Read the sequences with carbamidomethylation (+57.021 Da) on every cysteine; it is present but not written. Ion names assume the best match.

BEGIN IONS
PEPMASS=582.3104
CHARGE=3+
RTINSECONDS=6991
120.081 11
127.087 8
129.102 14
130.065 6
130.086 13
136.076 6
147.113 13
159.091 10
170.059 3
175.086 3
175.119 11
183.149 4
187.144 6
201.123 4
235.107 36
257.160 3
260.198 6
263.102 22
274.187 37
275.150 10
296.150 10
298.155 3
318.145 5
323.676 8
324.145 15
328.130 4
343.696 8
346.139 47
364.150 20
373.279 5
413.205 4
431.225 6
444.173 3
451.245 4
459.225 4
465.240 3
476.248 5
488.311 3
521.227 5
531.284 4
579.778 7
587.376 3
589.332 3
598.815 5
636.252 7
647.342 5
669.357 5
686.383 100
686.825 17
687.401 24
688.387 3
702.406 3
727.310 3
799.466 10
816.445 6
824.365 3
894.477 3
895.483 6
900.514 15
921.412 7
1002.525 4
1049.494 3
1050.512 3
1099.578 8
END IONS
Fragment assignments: 147.113 y1 +K; 260.198 y2 +L; 373.279 y3 +I; 187.144 y3++; 488.311 y4 +D; 587.376 y5 +V; 702.406 y6 +D; 816.445 y7 +N; 1002.525 y8 +W; 1099.578 y9 +P; 598.815 y10++ +P; 647.342 y11++ +P; 324.145 b2 +HW; 275.150 b4++ +KP; 323.676 b5++ +P; 465.240 b7++ +PW; 579.778 b9++ +ND; 686.825 b11++ +VD; 129.102 y1-H2O; 130.086 y1-NH3; 531.284 b4-H2O; 296.150 a2; 444.173 internal NDVD; 727.310 internal PWNDVD; 159.091 imm(W)
Putative IDs: {"HWKPPPWNDVDILK": 0.99}
Mods: none
Chemical formula: C84H121N21O20
Theoretical neutral mass: 1743.9097 Da
Mass error: -0.2 ppm
Matched intensity: 28%
Backbone bonds with an ion: 12 of 13
Organism: Mus musculus
Residues the ladder does not order: H1-W2

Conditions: Material from Mus musculus was analysed. The sample: genotype: wild type. The digesting enzyme was trypsin. Which instrument and fragmentation? Q Exactive Plus and HCD.